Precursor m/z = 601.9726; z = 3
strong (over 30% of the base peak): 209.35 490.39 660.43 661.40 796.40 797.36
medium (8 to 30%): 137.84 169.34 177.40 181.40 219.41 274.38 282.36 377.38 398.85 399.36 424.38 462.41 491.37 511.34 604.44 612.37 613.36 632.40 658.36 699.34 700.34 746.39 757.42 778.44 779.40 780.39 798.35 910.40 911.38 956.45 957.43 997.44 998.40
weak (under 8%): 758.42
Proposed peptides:
#1 HAPAILGFSNPSTNSYK (99%)
Modified residues: none | Formula: C81H122N22O25 | Precursor error: +0.5 ppm | Matched intensity: 65% | Backbone bonds with an ion: 10 of 16 | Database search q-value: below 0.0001 | Order not shown by the fragments: H1-A2, P3-A4, L6-G7, N14-K17
Peak assignments: y7 at 796.40 | y7 M+1 at 797.36 | b7 at 660.43 | b5 at 490.39 | b2 at 209.35 | b5 M+1 at 491.37 | y6 at 699.34 | b4 at 377.38 | y7 2+ at 398.85 | y7-NH3 at 779.40 | y5 at 612.37 | y4 at 511.34 | y6 M+1 at 700.34 | y9 at 997.44 | y8 at 910.40 | y7-NH3 M+1 at 780.39 | y7-H2O at 778.44 | y5 M+1 at 613.36

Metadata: Species sampled: Trichodesmium erythraeum IMS101. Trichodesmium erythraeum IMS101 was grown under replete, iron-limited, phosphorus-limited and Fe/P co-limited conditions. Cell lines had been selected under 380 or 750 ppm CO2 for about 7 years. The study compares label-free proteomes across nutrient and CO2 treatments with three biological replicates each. Experimental condition: strain: IMS101. Digest: trypsin. The experiment used Orbitrap Fusion as its mass spectrometer. Fragment masses are of low resolution, good to about 0.5 m/z.